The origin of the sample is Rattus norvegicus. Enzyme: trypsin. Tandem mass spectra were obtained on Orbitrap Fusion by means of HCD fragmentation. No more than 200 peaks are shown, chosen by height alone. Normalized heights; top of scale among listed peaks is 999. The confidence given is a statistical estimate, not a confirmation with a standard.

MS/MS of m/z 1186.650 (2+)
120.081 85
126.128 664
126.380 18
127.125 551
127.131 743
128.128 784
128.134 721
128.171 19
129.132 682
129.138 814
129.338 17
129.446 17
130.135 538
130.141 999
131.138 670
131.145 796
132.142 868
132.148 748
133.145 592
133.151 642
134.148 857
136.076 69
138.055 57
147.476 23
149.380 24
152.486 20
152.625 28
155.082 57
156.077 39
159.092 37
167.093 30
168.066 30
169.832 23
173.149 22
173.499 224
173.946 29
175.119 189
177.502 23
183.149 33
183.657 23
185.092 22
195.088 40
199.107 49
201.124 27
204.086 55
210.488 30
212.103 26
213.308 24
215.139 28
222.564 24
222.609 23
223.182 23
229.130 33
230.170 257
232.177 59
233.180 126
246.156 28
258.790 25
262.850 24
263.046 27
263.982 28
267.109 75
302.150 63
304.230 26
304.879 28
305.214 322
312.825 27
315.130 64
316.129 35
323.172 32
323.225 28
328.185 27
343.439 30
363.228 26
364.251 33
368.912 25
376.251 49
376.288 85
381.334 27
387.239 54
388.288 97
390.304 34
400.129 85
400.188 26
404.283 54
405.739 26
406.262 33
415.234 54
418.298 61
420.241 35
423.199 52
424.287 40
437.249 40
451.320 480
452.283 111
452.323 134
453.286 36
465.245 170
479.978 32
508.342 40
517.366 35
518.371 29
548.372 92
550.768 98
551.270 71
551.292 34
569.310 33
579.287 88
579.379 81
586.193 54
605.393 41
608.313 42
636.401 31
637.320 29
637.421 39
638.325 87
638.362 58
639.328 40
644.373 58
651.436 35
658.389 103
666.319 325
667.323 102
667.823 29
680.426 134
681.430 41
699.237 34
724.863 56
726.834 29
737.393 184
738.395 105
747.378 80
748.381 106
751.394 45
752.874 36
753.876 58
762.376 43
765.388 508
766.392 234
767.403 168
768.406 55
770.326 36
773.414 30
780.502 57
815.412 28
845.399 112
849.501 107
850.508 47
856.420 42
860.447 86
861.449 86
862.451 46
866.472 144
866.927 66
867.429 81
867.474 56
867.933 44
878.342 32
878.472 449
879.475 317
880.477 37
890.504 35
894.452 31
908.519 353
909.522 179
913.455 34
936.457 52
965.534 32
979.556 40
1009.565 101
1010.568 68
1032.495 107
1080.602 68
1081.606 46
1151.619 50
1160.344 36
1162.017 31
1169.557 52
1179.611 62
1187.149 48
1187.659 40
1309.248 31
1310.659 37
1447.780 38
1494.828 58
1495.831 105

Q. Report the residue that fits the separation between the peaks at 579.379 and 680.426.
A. Difference 101.047, in line with threonine (T) (residue mass 101.048).

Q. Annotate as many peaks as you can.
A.
* 451.32 = y1
* 579.38 = y2
* 680.43 = y3
* 908.52 = y5
* 1009.57 = y6
* 1080.60 = y7
* 1494.83 = y11
* 465.25 = b1
* 579.29 = b2
* 666.32 = b3
* 765.39 = b4
* 878.47 = b5
* 1179.61 = b8
* 890.50 = y5-18
* 747.38 = b4-18
* 861.45 = b5-17
* 437.25 = a1
* 551.29 = a2
* 638.33 = a3
* 737.39 = a4
* 1151.62 = a8
* 302.15 = int. PGF
* 415.23 = int. LPGF
* 120.08 = imm(F)
* 305.21 = whole tag
* 126.13 = reporter
* 127.13 = reporter
* 127.13 = reporter
* 128.13 = reporter
* 128.13 = reporter
* 129.13 = reporter
* 129.14 = reporter
* 130.14 = reporter
* 130.14 = reporter
* 131.14 = reporter
* 131.15 = reporter
* 132.14 = reporter
* 132.15 = reporter
* 133.15 = reporter
* 133.15 = reporter
* 134.15 = reporter
* 452.32 = y1 iso1
* 639.33 = a3 iso1
* 667.32 = b3 iso1
* 681.43 = y3 iso1
* 738.40 = a4 iso1
* 766.39 = b4 iso1
* 862.45 = b5-17 iso1
* 879.48 = b5 iso1
* 880.48 = b5 iso2
* 909.52 = y5 iso1
* 1010.57 = y6 iso1
* 1081.61 = y7 iso1
* 1495.83 = y11 iso1

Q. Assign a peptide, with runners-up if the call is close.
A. [+304.2071]-C[+57.0215]NSVLPGFIATPMTQK[+304.2071] (0.99)

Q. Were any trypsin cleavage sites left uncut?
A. No, none.

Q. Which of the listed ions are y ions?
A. y1, y2, y3, y5, y6, y7 and y11.

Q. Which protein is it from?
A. (3R)-3-hydroxyacyl-CoA dehydrogenase (Hsd17b8, Q6MGB5), residues 192 to 207.

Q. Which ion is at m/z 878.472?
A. Peak m/z 878.472 -> b5: the first 5 residues (CNSVL), charge 1+.